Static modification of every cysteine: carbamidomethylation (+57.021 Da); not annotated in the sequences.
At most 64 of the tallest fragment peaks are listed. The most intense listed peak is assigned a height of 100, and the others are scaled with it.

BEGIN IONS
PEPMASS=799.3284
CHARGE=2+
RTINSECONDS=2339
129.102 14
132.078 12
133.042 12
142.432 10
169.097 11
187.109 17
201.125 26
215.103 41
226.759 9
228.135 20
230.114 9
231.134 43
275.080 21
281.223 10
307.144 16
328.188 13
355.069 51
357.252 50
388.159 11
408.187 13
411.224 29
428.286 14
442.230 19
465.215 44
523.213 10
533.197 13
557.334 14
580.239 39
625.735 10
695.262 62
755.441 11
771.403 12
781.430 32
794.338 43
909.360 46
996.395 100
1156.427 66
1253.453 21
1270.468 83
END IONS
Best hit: VDINCSDVDDGTCK
Chance of being right: 99%
Modifications: only the fixed ones | Calculated monoisotopic mass: 1596.6396 Da | Precursor error: +1.7 ppm | Explained intensity: 64% | Bond coverage: 11 of 13 | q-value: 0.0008 | Measured neutral mass: 1596.642 Da
Marked peaks: {"y2": 307.144, "y3": 408.187, "y4": 465.215, "y5": 580.239, "y6": 695.262, "y7": 794.338, "y8": 909.360, "y9": 996.395, "y10": 1156.427, "y11": 1270.468, "b2": 215.103, "b3": 328.188, "b4": 442.230, "y1-H2O": 129.102, "y11-NH3": 1253.453, "a2": 187.109, "internal IN": 228.135, "internal NC": 275.080, "C(cam) immonium": 133.042}

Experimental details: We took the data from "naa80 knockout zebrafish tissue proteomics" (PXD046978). The sample material stems from Danio rerio. Sample details: material: gut; genotype: wild type. Protein digestion was performed with trypsin. Which instrument and fragmentation? Orbitrap Exploris 480 and HCD.